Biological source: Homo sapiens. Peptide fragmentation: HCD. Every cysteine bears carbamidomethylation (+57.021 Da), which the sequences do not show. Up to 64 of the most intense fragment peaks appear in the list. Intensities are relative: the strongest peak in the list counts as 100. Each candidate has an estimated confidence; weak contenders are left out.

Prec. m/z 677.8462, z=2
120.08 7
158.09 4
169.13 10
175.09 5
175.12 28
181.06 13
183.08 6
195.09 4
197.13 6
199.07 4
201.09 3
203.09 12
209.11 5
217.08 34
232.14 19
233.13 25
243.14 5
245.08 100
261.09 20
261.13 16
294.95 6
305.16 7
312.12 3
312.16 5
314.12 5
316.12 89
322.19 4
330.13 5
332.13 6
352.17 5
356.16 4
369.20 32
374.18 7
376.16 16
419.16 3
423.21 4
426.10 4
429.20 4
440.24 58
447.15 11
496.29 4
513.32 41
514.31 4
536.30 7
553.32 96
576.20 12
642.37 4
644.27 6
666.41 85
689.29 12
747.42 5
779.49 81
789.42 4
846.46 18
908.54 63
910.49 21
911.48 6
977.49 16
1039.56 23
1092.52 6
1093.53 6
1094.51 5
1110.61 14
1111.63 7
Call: DEAMELIIAHGR
Certainty: near certain
Formula: C57H95N17O19S
Share of listed intensity explained: 72%
Cleavages seen: 10 of 11
Taxon: Homo sapiens
Residues whose order the peaks leave open: D1-E2
Fragment assignments: 158.09: y1-NH3, 175.09: AM-CO internal, 175.12: y1, 183.08: EA-H2O internal, 195.09: HG internal, 201.09: EA internal, 203.09: AM internal, 209.11: AH internal, 217.08: a2, 232.14: y2, 243.14: EL internal, 245.08: b2, 261.09: ME internal, 316.12: b3, 322.19: IAH internal, 332.13: EAM internal, 352.17: y3-NH3, 369.20: y3, 374.18: MEL internal, 419.16: a4, 423.21: y4-NH3, 440.24: y4, 447.15: b4, 536.30: y5-NH3, 553.32: y5, 576.20: b5, 666.41: y6, 689.29: b6, 779.49: y7, 908.54: y8, 1110.61: y10